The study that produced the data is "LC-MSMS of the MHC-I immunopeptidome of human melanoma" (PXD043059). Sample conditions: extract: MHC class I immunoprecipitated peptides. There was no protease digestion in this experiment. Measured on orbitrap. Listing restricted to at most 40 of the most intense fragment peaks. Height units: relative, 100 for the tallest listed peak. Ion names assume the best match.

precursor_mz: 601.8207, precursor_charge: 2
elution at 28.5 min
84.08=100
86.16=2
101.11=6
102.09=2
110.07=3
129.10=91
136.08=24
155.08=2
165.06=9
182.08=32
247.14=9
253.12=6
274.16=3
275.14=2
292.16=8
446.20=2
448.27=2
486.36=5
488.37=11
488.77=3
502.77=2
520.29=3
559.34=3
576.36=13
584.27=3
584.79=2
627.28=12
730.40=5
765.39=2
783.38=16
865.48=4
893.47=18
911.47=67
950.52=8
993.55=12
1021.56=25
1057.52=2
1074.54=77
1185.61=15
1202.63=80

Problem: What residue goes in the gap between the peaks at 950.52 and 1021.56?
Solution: That is a gap of 71.04, so it matches alanine (A) (residue mass 71.04).

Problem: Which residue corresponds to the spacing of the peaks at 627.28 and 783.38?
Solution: With a residue mass of 156.10, arginine (R) matches the gap of 156.10.

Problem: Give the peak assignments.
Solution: y1 +Y at 182.08 | y2 +A at 253.12 | y6 at 627.28 | y7 +R at 783.38 | y8 +K at 911.47 | y9 +Y at 1074.54 | b2 +KY at 292.16 | b4 +KR at 576.36 | b8 at 950.52 | b9 +A at 1021.56 | y9-NH3 at 1057.52 | b2-H2O at 274.16 | b2-NH3 at 275.14 | b4-NH3 at 559.34 | b9-NH3²⁺ at 502.77 | a1 at 101.11 | p at 1202.63 | int PG at 155.08 | int PGYGA at 446.20 | int YKR at 448.27 | K-NH3 immonium at 84.08 | Y immonium at 136.08

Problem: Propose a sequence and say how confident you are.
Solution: KYKRPGYGAY
P(correct): 99%

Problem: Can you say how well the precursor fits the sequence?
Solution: We calculate m/z 601.8195, so the error is +2.0 ppm.

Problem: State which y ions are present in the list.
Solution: y1, y2, y6, y7, y8 and y9.